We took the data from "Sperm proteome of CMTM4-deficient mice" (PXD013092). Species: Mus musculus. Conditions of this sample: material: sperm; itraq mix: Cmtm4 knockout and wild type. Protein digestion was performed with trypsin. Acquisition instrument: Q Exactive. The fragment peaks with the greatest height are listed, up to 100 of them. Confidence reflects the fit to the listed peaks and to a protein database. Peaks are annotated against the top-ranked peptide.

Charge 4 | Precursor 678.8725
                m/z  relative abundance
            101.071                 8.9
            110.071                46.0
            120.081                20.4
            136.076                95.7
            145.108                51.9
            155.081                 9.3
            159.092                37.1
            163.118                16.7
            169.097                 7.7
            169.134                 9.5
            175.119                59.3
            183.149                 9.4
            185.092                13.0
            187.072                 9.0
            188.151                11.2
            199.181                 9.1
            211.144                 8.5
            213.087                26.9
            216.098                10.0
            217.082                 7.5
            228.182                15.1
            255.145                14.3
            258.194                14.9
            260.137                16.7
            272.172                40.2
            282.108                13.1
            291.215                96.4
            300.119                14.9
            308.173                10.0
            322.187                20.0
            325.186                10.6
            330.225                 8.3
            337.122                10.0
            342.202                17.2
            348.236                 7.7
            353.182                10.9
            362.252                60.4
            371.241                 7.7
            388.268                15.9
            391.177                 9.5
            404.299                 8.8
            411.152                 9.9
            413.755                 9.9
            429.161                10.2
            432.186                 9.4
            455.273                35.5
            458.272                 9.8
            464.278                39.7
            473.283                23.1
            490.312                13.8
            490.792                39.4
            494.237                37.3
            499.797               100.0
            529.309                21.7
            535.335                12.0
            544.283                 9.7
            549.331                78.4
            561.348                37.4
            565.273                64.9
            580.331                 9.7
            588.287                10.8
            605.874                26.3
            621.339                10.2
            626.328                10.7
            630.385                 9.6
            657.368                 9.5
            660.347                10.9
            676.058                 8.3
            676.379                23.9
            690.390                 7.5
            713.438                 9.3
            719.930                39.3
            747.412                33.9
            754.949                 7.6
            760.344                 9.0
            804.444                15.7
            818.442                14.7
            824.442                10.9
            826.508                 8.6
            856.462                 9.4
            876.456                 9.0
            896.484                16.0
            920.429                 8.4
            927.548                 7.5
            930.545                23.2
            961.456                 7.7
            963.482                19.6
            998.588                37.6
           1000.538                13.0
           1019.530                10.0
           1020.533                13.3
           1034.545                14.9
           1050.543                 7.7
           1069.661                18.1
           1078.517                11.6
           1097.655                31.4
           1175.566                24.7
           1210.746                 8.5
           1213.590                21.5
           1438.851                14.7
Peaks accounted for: 101.071 -> Imm-Q, 145.108 -> intact tag, 282.108 -> internal PDS-H2O, 291.215 -> y1, 300.119 -> internal PDS, 342.202 -> internal LLD, 362.252 -> y2, 413.755 -> b7^2+, 429.161 -> internal PDSE, 455.273 -> b8-H2O^2+, 464.278 -> b8^2+, 473.283 -> y3-NH3, 490.312 -> y3, 490.792 -> b9-H2O^2+, 499.797 -> b9^2+, 549.331 -> b10^2+, 561.348 -> y4, 588.287 -> y10^2+, 605.874 -> b11^2+, 690.390 -> y5, 719.930 -> b13^2+, 747.412 -> y6, 826.508 -> b7, 876.456 -> y7, 927.548 -> b8, 963.482 -> y8, 998.588 -> b9, 1069.661 -> a10, 1078.517 -> y9, 1097.655 -> b10, 1175.566 -> y10, 1210.746 -> b11, 1438.851 -> b13
Call: (+144.10)-RLVGQGATAVLLDVPDSEGEAQAK(+144.10) - firm
Chemical formula: C111[13C]6H198N32[15N]2O39; Matched intensity: 46%; Bonds covered: 16 of 23; From protein: 3-hydroxyacyl-CoA dehydrogenase type-2 (Hsd17b10, A2AFQ2); Protein positions: 29-52; Precursor neutral mass: 2711.461 Da